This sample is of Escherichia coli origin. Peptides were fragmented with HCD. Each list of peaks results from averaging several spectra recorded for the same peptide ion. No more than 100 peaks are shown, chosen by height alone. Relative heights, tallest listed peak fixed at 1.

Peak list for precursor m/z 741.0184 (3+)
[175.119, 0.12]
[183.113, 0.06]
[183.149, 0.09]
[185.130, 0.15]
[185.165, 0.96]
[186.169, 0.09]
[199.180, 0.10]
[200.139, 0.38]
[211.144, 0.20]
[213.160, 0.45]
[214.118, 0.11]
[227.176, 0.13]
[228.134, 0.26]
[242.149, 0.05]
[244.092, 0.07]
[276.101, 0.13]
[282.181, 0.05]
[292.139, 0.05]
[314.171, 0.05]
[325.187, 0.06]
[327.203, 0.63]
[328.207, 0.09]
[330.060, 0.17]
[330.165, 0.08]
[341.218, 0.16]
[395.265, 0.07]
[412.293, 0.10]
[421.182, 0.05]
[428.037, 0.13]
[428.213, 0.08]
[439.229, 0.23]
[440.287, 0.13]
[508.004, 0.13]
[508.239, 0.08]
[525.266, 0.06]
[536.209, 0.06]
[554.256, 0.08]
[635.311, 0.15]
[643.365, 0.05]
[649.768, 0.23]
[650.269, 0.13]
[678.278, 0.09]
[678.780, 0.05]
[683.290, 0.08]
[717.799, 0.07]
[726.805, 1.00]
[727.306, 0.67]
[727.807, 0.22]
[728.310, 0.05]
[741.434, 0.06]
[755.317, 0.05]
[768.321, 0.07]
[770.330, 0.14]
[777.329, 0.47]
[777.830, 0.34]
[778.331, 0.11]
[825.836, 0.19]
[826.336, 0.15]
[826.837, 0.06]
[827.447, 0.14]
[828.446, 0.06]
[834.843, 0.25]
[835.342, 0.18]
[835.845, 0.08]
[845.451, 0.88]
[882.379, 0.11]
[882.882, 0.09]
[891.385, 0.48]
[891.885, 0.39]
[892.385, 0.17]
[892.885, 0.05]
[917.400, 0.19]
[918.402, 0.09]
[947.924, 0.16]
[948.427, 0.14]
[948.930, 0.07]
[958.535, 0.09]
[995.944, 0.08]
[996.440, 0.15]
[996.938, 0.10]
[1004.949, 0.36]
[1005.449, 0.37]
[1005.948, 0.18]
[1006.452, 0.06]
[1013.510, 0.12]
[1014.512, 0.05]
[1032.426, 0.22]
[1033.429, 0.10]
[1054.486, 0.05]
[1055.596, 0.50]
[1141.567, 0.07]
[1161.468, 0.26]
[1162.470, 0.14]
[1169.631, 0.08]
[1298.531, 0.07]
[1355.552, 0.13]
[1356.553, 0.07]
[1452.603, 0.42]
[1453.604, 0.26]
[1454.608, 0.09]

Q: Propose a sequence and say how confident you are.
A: LVNLLDTPGHEDFSEDTYR, probability 99%

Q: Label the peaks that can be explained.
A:
175.119,y1
185.165,a2
186.169,a2 isotope
199.180,internal-LL-CO
200.139,internal-NL-CO
213.160,b2
214.118,internal-VN
227.176,internal-LL
228.134,internal-NL
292.139,internal-PGH
327.203,b3
328.207,b3 isotope
330.165,internal-LDT
341.218,internal-NLL
412.293,a4
421.182,internal-PGHE
439.229,y3
440.287,b4
536.209,internal-PGHED
554.256,y4
649.768,y10^2
650.269,y10^2 isotope
678.278,y11^2
678.780,y11^2 isotope
717.799,y12-H2O^2
726.805,y12^2
727.306,y12^2 isotope
727.807,y12^2 2nd isotope
728.310,y12^2 3rd isotope
768.321,y13-H2O^2
770.330,y6
777.329,y13^2
777.830,y13^2 isotope
778.331,y13^2 2nd isotope
825.836,y14-H2O^2
826.336,y14-H2O^2 isotope
826.837,y14-H2O^2 2nd isotope
834.843,y14^2
835.342,y14^2 isotope
835.845,y14^2 2nd isotope
882.379,y15-H2O^2
882.882,y15-H2O^2 isotope
891.385,y15^2
891.885,y15^2 isotope
892.385,y15^2 2nd isotope
892.885,y15^2 3rd isotope
917.400,y7
918.402,y7 isotope
947.924,y16^2
948.427,y16^2 isotope
948.930,y16^2 2nd isotope
995.944,y17-H2O^2
996.440,y17-NH3^2
996.938,y17-NH3^2 isotope
1004.949,y17^2
1005.449,y17^2 isotope
1005.948,y17^2 2nd isotope
1006.452,y17^2 3rd isotope
1032.426,y8
1033.429,y8 isotope
1054.486,y18^2
1161.468,y9
1162.470,y9 isotope
1298.531,y10
1355.552,y11
1356.553,y11 isotope
1452.603,y12
1453.604,y12 isotope
1454.608,y12 2nd isotope